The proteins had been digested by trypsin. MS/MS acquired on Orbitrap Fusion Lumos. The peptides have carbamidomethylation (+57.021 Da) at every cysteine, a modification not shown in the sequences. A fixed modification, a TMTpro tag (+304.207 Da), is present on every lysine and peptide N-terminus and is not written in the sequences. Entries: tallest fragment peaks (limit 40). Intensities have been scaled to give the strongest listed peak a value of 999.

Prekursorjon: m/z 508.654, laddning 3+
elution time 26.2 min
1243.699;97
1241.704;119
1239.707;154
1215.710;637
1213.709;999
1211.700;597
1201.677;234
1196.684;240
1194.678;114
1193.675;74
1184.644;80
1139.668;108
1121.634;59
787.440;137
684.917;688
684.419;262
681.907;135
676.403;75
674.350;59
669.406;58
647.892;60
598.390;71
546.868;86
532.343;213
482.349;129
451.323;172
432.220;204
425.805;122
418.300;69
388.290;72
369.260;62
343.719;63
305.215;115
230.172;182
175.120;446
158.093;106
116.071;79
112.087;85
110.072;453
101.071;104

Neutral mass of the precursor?
1522.940 Da, found by subtracting 1.00728 from the m/z and multiplying the difference by 3.

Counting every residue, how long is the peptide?
The peptide has 7 residues.

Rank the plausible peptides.
1. KLLEQER, highly likely, 90%

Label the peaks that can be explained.
175.120 → y1
432.220 → y3
787.440 → y6
482.349 → b3^2
425.805 → b2^2
305.215 → whole tag
158.093 → y1-NH3
101.071 → immonium Q
546.868 → b4^2
112.087 → immonium R-NH3
369.260 → b1^2
674.350 → y5

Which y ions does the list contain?
y1, y3, y5 and y6.

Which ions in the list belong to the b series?
b1, b2, b3 and b4.

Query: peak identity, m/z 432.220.
The peak at m/z 432.220 is the ion y3, which here means the last 3 residues (QER), charge 1+.